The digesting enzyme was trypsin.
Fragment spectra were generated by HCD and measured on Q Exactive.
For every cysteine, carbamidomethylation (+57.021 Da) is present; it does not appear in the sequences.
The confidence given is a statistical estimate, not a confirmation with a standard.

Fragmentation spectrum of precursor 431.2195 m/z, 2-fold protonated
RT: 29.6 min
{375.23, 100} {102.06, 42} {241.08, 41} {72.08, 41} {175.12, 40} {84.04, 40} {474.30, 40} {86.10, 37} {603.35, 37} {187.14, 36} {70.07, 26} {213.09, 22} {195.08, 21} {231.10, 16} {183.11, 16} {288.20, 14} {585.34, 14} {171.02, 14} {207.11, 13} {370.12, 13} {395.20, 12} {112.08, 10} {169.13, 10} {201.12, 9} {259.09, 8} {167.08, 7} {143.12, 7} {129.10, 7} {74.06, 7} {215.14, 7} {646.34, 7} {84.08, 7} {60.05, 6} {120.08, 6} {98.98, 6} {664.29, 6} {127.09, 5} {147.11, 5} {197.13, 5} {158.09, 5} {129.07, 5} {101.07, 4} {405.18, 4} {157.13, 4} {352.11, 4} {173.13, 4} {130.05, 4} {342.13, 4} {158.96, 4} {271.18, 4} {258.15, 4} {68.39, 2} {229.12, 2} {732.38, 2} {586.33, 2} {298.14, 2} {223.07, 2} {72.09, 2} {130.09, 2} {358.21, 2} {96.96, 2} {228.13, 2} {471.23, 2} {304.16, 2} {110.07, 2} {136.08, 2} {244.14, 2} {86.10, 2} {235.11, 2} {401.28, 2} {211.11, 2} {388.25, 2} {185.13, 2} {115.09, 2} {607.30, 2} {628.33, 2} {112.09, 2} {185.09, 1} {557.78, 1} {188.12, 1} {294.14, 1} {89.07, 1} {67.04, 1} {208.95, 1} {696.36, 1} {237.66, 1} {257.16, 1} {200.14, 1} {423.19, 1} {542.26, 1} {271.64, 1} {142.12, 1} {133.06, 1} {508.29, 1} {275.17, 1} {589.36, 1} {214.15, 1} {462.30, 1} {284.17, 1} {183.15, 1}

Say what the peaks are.
y1 175.12
y2 288.20
y3 375.23
y4 474.30
y4 2+ 237.66
y5 603.35
y6 732.38
b2 259.09
y1-NH3 158.09
y2-NH3 271.18
y3-NH3 358.21
y5-H2O 585.34
b2-H2O 241.08
b3-H2O 370.12
a1 102.06
a2 231.10
SL-CO internal 173.13
SL-H2O internal 183.11
SL internal 201.12
EV-H2O internal 211.11
EV internal 229.12
immonium S 60.05
immonium V 72.08
immonium E-H2O 84.04
immonium L/I 86.10
immonium R-NH3 112.09

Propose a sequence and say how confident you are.
EEEVSLR (confidence 0.99)

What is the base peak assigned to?
m/z 375.23 is identified as y3, representing the last 3 residues (SLR), charge 1+.